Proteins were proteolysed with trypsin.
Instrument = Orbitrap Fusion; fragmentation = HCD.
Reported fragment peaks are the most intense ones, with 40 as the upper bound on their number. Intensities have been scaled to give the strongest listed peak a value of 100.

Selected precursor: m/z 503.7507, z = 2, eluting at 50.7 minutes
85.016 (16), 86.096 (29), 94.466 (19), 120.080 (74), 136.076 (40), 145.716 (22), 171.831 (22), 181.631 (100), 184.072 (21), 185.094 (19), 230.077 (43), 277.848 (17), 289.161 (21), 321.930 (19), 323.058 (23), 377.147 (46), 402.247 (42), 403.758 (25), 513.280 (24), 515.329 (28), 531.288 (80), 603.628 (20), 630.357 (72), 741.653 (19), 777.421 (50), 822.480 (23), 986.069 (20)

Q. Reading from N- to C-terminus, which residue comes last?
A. It is arginine (R).

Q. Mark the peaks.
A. [(289.161, "y3"), (402.247, "y4"), (531.288, "y5"), (630.357, "y6"), (777.421, "y7"), (230.077, "b2"), (377.147, "b3"), (513.280, "y5-H2O"), (86.096, "L/I immonium"), (120.080, "F immonium")]

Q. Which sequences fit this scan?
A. NDFVEIGGR
How sure: 99%